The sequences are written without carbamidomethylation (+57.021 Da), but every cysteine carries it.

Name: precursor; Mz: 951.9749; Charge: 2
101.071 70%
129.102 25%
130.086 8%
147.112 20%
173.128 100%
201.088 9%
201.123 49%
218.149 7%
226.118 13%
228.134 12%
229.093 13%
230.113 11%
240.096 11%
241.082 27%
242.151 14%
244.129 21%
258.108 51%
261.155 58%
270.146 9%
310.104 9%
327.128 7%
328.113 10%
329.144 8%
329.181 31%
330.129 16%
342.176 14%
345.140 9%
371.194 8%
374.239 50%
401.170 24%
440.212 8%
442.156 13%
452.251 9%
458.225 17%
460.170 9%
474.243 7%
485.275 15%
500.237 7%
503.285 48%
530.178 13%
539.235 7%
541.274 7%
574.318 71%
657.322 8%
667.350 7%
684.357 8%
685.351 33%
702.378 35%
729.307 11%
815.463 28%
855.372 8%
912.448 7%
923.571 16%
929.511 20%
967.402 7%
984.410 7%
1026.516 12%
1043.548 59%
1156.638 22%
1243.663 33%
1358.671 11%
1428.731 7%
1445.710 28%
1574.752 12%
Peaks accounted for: 147.112 is y1 +K | 261.155 is y2 +N | 374.239 is y3 +L | 503.285 is y4 +E | 574.318 is y5 +A | 702.378 is y6 +Q | 815.463 is y7 +L | 929.511 is y8 +N | 1043.548 is y9 +N | 1156.638 is y10 +I | 1243.663 is y11 +S | 1358.671 is y12 +D | 1445.710 is y13 +S | 1574.752 is y14 +E | 201.123 is b2 +SL | 329.181 is b3 +Q | 458.225 is b4 +E | 129.102 is y1-H2O | 130.086 is y1-NH3 | 244.129 is y2-NH3 | 485.275 is y4-H2O | 684.357 is y6-H2O | 685.351 is y6-NH3 | 1026.516 is y9-NH3 | 440.212 is b4-H2O | 729.307 is b7-H2O | 173.128 is a2 | 201.088 is int AE | 228.134 is int IN | 229.093 is int NN | 230.113 is int QE-CO | 240.096 is int QE-H2O | 242.151 is int LQ | 258.108 is int QE | 327.128 is int QES-H2O | 329.144 is int QAE | 342.176 is int INN | 345.140 is int QES | 371.194 is int LQE | 460.170 is int QESD | 101.071 is immonium Q
Call: SLQESDSINNLQAELNK - 99%
Matched intensity: 81%
Backbone bonds with an ion: 15 of 16
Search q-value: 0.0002

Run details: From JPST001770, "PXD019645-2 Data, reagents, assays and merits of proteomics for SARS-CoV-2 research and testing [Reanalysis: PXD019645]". The digesting enzyme was trypsin. MS used: Orbitrap Fusion Lumos.